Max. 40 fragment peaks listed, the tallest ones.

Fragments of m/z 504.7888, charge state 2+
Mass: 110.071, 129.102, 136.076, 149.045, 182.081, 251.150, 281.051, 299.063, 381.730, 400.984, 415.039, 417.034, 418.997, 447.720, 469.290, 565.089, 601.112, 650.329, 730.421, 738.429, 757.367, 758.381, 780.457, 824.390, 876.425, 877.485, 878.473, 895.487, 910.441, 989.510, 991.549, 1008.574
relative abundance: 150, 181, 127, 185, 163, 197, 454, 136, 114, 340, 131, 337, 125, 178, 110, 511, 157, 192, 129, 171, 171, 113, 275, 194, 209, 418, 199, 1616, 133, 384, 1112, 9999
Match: NRVVHRDL (90%)
Mods: none
Calculated monoisotopic mass: 1007.5625 Da
Error: +0.6 ppm
Cleavages seen: 4 of 7
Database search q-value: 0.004
Observed mass: 1007.563 Da
Order not shown by the fragments: N1-R2, H5-R6
Annotated peaks:
738.43	y6+
469.29	b4+
381.73	b6++ +HR
877.49	b7+ +D
1008.57	precursor+
110.07	imm. H

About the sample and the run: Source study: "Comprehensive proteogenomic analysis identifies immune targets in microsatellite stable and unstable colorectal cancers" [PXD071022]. The biological source of the sample is Homo sapiens. The sample: material: primary tumor tissue (colon); clinical group: colorectal adenocarcinoma; extract: HLA class I peptides (W6/32 immunoprecipitation). Protease treatment was omitted before the peptides were measured. Acquisition was done on Orbitrap Ascend.